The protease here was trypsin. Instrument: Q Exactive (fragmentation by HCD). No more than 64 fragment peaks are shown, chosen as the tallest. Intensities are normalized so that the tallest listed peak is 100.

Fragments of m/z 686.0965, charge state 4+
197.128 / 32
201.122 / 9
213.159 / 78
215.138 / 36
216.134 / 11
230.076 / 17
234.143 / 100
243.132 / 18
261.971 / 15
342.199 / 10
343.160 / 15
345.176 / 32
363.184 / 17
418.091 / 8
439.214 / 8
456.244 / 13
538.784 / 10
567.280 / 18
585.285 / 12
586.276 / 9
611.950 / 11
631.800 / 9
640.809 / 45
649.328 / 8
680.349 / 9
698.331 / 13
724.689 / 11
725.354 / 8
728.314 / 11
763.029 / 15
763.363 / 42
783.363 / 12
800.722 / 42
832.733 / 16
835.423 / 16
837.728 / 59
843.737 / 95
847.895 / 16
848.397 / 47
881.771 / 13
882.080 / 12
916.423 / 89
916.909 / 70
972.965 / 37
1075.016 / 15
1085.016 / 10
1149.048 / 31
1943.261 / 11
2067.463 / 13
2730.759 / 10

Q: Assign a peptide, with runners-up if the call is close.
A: VIELDNLIHEAVDAFERGELDESK 0.99

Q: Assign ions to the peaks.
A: [(234.143, "y2"), (843.737, "y22³⁺"), (916.423, "y16²⁺"), (213.159, "b2"), (640.809, "y11²⁺"), (800.722, "y21³⁺"), (972.965, "y17²⁺"), (215.138, "IE-CO internal"), (345.176, "y3-H2O"), (243.132, "IE internal"), (230.076, "DN internal"), (363.184, "y3"), (847.895, "y15²⁺"), (343.160, "LDN internal"), (763.029, "y20³⁺"), (456.244, "LDNL internal"), (783.363, "y14²⁺"), (216.134, "y2-H2O"), (724.689, "y19³⁺"), (342.199, "b3"), (631.800, "y11-H2O²⁺")]

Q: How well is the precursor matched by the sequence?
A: The calculated m/z is 686.0962, so the error is +0.5 ppm.

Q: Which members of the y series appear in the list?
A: y2, y3, y11, y14, y15, y16, y17, y19, y20, y21 and y22.